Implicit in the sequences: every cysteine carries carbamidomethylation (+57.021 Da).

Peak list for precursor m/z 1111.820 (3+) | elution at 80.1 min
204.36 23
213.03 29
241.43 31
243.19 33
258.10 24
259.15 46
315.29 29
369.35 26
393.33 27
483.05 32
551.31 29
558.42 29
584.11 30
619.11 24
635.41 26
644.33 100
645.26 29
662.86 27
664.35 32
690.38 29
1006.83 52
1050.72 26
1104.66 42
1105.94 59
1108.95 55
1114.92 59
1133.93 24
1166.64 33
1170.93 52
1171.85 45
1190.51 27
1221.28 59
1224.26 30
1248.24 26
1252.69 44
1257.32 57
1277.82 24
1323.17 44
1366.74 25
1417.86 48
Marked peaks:
y3	369.35
y6	644.33
y18++	1006.83
y21++	1170.93
b2	259.15
y6 iso1	645.26
Best match: EELETCMVNQSPGCPDYSILSFMGAFHGR as its M+1 isotope, 15% or EELETCMVN(deam)QSPGCPDYSILSFMGAFHGR, 5% or EELETCMVNQ(deam)SPGCPDYSILSFMGAFHGR, 5% or none of these, 75%
Observed mass: 3332.438 Da (M+1 peak)

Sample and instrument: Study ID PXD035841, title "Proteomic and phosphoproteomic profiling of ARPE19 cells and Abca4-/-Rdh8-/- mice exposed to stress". The study's record names Homo sapiens and Mus musculus. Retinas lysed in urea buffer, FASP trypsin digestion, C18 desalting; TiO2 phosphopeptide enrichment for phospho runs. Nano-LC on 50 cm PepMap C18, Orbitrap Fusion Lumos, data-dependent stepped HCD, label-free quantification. Sample conditions: genotype: Abca4-/-Rdh8-/- double knockout; material: retina. Proteolysis: trypsin. MS/MS on Orbitrap Fusion Lumos, fragmentation by HCD. Fragments were measured at unit resolution, so match them within 0.5 m/z.